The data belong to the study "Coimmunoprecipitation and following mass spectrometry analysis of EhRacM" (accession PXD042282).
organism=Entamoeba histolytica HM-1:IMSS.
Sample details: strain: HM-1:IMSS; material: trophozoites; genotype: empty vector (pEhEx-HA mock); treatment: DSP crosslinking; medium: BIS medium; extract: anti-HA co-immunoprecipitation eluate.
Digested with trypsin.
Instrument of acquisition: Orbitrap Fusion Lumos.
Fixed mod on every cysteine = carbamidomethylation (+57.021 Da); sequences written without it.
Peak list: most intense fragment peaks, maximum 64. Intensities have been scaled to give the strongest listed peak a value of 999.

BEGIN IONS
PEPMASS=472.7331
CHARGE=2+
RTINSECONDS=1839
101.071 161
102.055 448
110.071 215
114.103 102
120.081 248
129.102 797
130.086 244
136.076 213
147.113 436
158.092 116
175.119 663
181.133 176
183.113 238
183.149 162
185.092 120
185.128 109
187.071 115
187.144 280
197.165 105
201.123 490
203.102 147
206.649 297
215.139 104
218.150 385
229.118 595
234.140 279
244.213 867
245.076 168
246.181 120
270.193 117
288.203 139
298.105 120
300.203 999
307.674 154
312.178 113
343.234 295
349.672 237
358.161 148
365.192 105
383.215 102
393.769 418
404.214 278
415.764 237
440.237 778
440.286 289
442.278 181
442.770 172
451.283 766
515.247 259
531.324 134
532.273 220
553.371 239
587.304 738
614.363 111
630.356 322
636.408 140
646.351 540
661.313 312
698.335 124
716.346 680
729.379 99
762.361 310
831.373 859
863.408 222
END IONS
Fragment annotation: Imm-E 102.055, Imm-H 110.071, Imm-F 120.081, y1-NH3 158.092, y1 175.119, a2 201.123, b2 229.118, y2 312.178, y6-H2O 2+ 349.672, b3 358.161, y3 383.215, y4 440.237, y5 587.304, y6-H2O 698.335, y6 716.346, y7 831.373
Match: LDEFGAHR, 99%
Chemical formula: C41H61N13O13
Monoisotopic mass: 943.4512 Da
Error: +0.5 ppm
Bond coverage: 7 of 7
Species: Entamoeba histolytica
Looks chimeric with: KITPITTEQGEAK [z=3] - y1 147.113, y2 218.150, b3 343.234, y4 404.214, b4 440.286, y5 532.273, b5 553.371, y6 661.313, y7 762.361, y8 863.408